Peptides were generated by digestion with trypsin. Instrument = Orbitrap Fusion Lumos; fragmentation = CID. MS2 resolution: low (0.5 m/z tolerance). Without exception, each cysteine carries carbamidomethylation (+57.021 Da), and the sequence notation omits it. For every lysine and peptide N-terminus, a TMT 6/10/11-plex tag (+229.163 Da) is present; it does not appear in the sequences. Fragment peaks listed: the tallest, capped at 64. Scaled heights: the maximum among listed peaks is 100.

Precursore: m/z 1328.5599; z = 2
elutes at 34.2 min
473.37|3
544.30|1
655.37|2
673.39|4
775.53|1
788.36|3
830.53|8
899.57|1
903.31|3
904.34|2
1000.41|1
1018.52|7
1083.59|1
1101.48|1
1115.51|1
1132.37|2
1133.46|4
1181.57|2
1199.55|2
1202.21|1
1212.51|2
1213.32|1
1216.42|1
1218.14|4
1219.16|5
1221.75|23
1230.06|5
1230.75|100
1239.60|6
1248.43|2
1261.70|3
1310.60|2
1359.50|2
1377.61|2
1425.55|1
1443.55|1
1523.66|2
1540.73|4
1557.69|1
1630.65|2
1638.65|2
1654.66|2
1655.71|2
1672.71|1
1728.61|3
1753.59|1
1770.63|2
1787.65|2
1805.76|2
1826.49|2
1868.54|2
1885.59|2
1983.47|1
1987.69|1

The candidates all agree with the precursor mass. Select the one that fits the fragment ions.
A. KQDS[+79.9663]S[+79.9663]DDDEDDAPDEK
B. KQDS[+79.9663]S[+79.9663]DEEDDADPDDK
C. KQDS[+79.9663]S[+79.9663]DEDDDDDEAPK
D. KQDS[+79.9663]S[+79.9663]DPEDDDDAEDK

KQDS[+79.9663]S[+79.9663]DEDDDDDEAPK, choice C. Count the b and y ions that match: 9 for A, 5 for B, 16 for C and 5 for D.

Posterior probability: 0.99
Fragment assignments: y2 = 473.37; y4 = 673.39; y5 = 788.36; y7 = 1018.52; y8 = 1133.46; y10 = 1377.61; b3 = 830.53; b8 = 1523.66; b9 = 1638.65; y4-H2O = 655.37; y13-H3PO4 = 1728.61; b4-H3PO4 = 899.57; b6-H3PO4 = 1181.57; b6-H2O = 1261.70; b7-H3PO4 = 1310.60; b8-H3PO4 = 1425.55; b9-H3PO4 = 1540.73; b10-H3PO4 = 1655.71; b11-H3PO4 = 1770.63